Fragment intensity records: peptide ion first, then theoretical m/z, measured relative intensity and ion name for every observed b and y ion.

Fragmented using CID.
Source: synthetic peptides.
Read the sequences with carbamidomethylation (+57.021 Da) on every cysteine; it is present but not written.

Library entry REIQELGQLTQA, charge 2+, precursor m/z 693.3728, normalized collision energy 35
218.114	14	y2+
286.151	2	b2+
319.161	23	y3+
399.235	14	b3+
432.245	23	y4+
477.754	5	b8++
527.294	14	b4+
534.296	27	b9++
560.304	9	y5+
584.820	41	b10++
617.325	43	y6+
648.849	100	b11++
656.336	27	b5+
730.409	16	y7+
769.420	81	b6+
826.442	16	b7+
859.452	6	y8+
954.500	57	b8+
987.511	9	y9+
1067.584	69	b9+
1100.595	6	y10+
1168.632	38	b10+

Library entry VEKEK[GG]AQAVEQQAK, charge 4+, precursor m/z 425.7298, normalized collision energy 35
218.150	1	y2+
229.118	3	b2+
302.158	4	y5++
333.514	7	b8+++
346.208	3	y3+
351.693	5	y6++
357.213	55	b3+
366.536	18	b9+++
400.219	1	b6++
409.551	9	b10+++
452.237	2	b11+++
464.248	4	b7++
474.267	11	y4+
491.267	9	y12+++
494.923	4	b12+++
499.767	100	b8++
518.602	2	b13+++
549.301	19	b9++
603.310	43	y5+
613.822	2	b10++

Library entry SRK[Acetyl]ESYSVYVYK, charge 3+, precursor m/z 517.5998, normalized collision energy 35
147.113	2	y1+
205.126	2	y3++
207.627	1	b3++
244.140	3	b2+
272.148	9	b4++
286.658	4	y4++
310.176	13	y2+
315.664	19	b5++
336.192	9	y5++
379.708	36	y6++
397.196	47	b6++
409.245	17	y3+
414.246	6	b3+
440.712	32	b7++
461.239	18	y7++
490.246	43	b8++
504.755	8	y8++
543.289	19	b4+
571.777	10	b9++
572.308	94	y4+
621.312	12	b10++
630.321	18	b5+
654.330	8	y10++
671.376	36	y5+
702.843	13	b11++
732.380	2	y11++
758.408	100	y6+
793.384	19	b6+
880.416	5	b7+
921.472	15	y7+
979.484	3	b8+
1008.504	3	y8+

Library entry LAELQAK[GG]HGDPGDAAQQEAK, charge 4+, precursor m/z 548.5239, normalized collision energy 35
185.128	4	b2+
218.150	4	y2+
302.158	6	y5++
314.171	2	b3+
337.677	11	y6++
347.193	5	y3+
373.196	8	y7++
425.554	1	b11+++
427.255	2	b4+
430.709	2	y8++
444.562	2	b12+++
459.220	2	y9++
475.251	31	y4+
482.904	13	b13+++
503.277	2	b8++
506.583	66	b14+++
507.746	26	y10++
522.582	3	y14+++
530.262	100	b15+++
555.314	1	b5+
572.948	29	b16+++
589.302	20	b10++
603.310	63	y5+
615.634	3	b17+++
626.351	4	b6+
637.828	1	b11++
658.649	23	b18+++
662.300	2	y13++
666.339	6	b12++
669.656	30	y18+++
674.347	22	y6+
682.328	16	b19+++
693.335	8	y19+++
723.852	17	b13++
745.384	4	y7+
759.371	60	b14++
794.889	30	b15++
858.919	8	b16++
860.411	3	y8+
922.948	2	b17++
987.469	1	b18++

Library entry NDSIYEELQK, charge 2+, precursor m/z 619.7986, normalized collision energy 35
230.077	15	b2+
275.171	3	y2+
317.109	7	b3+
388.255	5	y3+
405.206	2	y6++
430.193	10	b4+
461.748	1	y7++
505.264	2	y8++
517.298	13	y4+
562.777	3	y9++
593.257	9	b5+
646.341	23	y5+
722.299	4	b6+
809.404	100	y6+
851.342	3	b7+
922.488	21	y7+
964.426	4	b8+
1009.520	28	y8+
1092.484	7	b9+

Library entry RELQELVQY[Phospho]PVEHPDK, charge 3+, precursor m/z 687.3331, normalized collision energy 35
200.121	1	b3++
262.140	3	y2+
264.150	2	b4++
286.151	8	b2+
313.151	4	y5++
328.672	4	b5++
359.193	19	y3+
362.685	5	y6++
385.214	8	b6++
399.235	6	b3+
411.211	24	y7++
434.748	13	b7++
496.251	25	y4+
498.777	3	b8++
527.294	10	b4+
532.726	14	y8++
596.755	32	y9++
620.292	31	b9++
625.294	10	y5+
646.290	40	y10++
656.336	48	b5+
668.818	1	b10++
702.832	5	y11++
724.362	5	y6+
767.353	2	y12++
769.420	72	b6+
821.415	100	y7+
831.382	3	y13++
851.403	34	b13++
868.489	80	b7+
899.930	2	b14++
952.445	2	y15++
957.443	14	b15++
996.547	21	b8+
1064.445	36	y8+
1192.503	11	y9+
1239.577	15	b9+
1291.572	5	y10+
1564.741	2	b12+

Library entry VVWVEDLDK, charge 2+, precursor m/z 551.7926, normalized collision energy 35
199.144	19	b2+
262.140	3	y2+
375.224	2	y3+
385.223	9	b3+
452.724	48	y7++
484.292	9	b4+
490.251	5	y4+
502.258	6	y8++
613.334	2	b5+
619.293	14	y5+
718.362	17	y6+
728.361	2	b6+
841.445	4	b7+
904.441	100	y7+
956.472	7	b8+
1003.509	4	y8+

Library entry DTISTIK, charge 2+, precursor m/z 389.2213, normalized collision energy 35
147.113	3	y1+
217.082	39	b2+
260.197	1	y2+
281.184	1	y5++
330.166	6	b3+
331.708	2	y6++
361.245	6	y3+
417.198	2	b4+
448.277	60	y4+
561.361	100	y5+
631.330	1	b6+

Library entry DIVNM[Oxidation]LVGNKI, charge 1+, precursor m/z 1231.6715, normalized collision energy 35
374.240	4	y3+
431.261	19	y4+
442.230	4	b4+
530.330	44	y5+
589.265	33	b5+
643.414	49	y6+
702.349	61	b6+
790.449	26	y7+
801.417	100	b7+
858.439	25	b8+
904.492	57	y8+
972.482	32	b9+
1003.560	43	y9+
1100.577	56	b10+
1116.645	86	y10+

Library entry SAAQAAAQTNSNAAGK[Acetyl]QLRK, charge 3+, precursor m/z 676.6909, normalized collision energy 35
230.114	4	b3+
358.172	5	b4+
386.245	1	y6++
429.209	8	b5+
457.283	1	y8++
500.246	9	b6+
557.820	2	y10++
571.283	5	b7+
614.841	9	y11++
665.365	24	y12++
699.342	3	b8+
729.395	35	y13++
764.913	72	y14++
800.390	100	b9+
835.950	89	y16++
899.980	24	y17++
935.498	15	y18++

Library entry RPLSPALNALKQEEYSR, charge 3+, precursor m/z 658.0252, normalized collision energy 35
254.161	2	b2+
262.151	4	y2+
276.169	1	b5++
311.687	1	b6++
367.245	2	b3+
368.229	7	b7++
406.183	2	y6++
425.214	44	y3+
454.277	7	b4+
460.769	38	b9++
470.230	20	y7++
517.311	4	b10++
526.772	12	y8++
554.257	27	y4+
562.291	9	y9++
581.359	4	b11++
619.312	11	y10++
622.367	53	b6+
645.388	29	b12++
675.854	5	y11++
683.299	39	y5+
709.909	16	b13++
711.373	5	y12++
735.451	22	b7+
759.899	5	y13++
774.431	13	b14++
803.415	2	y14++
811.358	100	y6+
849.494	18	b8+
855.962	8	b15++
859.957	2	y15++
899.478	7	b16++
908.484	40	y16++
920.531	40	b9+
939.453	58	y7+
1033.615	55	b10+
1052.537	15	y8+
1123.574	6	y9+
1161.710	9	b11+
1237.617	4	y10+

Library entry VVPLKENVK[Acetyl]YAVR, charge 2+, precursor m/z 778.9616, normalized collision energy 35
508.288	2	y4+
574.825	3	y9++
666.419	1	b6+
678.393	3	y5+
679.893	100	y11++
729.427	2	y12++
891.505	3	y7+
1020.547	7	y8+
1148.642	2	y9+
1358.779	3	y11+

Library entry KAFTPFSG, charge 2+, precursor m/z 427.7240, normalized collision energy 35
163.071	23	y2+
200.139	2	b2+
310.140	2	y3+
347.208	20	b3+
390.208	100	b7++
407.193	54	y4+
448.255	50	b4+
508.240	22	y5+
545.308	3	b5+
655.309	4	y6+
692.377	62	b6+
726.346	1	y7+
779.409	10	b7+